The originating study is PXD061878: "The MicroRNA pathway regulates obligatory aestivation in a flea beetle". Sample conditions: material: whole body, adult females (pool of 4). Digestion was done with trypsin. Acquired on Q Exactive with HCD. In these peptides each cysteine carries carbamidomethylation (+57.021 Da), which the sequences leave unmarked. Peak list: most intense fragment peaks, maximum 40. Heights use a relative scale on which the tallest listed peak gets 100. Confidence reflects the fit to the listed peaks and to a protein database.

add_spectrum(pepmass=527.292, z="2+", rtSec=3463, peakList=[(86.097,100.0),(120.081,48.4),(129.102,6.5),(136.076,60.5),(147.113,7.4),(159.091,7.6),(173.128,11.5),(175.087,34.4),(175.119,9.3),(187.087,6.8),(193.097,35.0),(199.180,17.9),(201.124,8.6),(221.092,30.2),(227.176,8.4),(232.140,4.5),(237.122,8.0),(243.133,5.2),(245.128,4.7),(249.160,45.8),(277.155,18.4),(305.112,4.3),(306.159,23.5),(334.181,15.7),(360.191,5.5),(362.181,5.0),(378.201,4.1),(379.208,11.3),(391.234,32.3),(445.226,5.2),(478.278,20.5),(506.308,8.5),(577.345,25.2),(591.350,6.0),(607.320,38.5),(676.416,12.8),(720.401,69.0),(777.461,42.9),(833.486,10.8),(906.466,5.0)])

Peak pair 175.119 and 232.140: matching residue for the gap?
Subtraction gives 57.021, which matches the residue mass of glycine (G) (57.021).

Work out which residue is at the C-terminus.
R = arginine.

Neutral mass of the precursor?
It is 1052.569 Da, since (m/z − 1.00728) × 2 gives that value.

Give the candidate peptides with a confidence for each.
1. GYILEVFGR: 0.99

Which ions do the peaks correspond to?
{"175.119": "y1+", "232.140": "y2+", "379.208": "y3+", "478.278": "y4+", "607.320": "y5+", "720.401": "y6+", "833.486": "y7+", "221.092": "b2+", "362.181": "y3-NH3+", "193.097": "a2+", "199.180": "internal IL-CO", "227.176": "internal IL", "243.133": "internal LE", "86.097": "Imm-L/I", "120.081": "Imm-F", "136.076": "Imm-Y"}
Looks chimeric with: YLTVAAIFR/2 at m/z 527.31, with b2+ 277.155, b3+ 378.201, y4+ 506.308, y5+ 577.345, y6+ 676.416, y7+ 777.461